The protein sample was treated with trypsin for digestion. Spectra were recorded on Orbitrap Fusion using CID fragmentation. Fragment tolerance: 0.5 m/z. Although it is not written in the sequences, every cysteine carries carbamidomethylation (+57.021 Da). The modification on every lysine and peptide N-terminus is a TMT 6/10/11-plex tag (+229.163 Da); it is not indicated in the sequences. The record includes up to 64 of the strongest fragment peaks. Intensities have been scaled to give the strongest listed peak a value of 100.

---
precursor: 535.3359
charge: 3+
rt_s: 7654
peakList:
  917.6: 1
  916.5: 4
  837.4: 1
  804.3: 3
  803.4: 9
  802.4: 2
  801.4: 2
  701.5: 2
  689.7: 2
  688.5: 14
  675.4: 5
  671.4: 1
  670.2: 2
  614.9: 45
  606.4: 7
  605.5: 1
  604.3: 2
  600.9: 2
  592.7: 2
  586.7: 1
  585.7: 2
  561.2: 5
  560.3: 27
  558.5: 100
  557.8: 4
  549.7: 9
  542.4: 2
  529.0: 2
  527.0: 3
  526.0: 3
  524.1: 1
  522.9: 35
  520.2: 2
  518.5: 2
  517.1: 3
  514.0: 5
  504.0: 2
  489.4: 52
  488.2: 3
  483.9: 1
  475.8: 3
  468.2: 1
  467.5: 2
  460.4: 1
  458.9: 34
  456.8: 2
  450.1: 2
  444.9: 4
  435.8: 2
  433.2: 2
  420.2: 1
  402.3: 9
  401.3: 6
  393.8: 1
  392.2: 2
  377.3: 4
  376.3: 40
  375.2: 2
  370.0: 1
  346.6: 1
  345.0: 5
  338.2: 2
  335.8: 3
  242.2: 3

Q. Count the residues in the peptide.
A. The peptide has 10 residues.

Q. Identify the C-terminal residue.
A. Lysine (K)

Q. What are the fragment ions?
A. {"y1+ +K": 376.3, "y2+ +L": 489.4, "y3+ +A": 560.3, "y4+ +Q": 688.5, "y5++ +L": 401.3, "b3+ +W[Trp->Kynurenin]LA": 604.3, "b4+ +A": 675.4, "b5+ +Q": 803.4, "b5++": 402.3, "b6+ +L": 916.5, "b6++": 458.9, "b7++ +Q": 522.9, "b8++ +A": 558.5, "b9++ +L": 614.9, "b8-H2O++ or b8-NH3++": 549.7, "y1+ isotope": 377.3, "y3+ isotope": 561.2, "b3+ isotope": 605.5, "y4+ isotope": 689.7, "b5+ isotope": 804.3, "b6+ isotope": 917.6}

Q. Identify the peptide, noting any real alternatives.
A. {"W[Trp->Kynurenin]LAAQLQALK": "90%"}

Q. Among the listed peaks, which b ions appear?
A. b3, b4, b5, b6, b7, b8 and b9.

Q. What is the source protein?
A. Uncharacterized protein (PAPYR_10869, A0ABQ8U4Z2), residues 122 to 131.

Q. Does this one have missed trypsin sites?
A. Zero.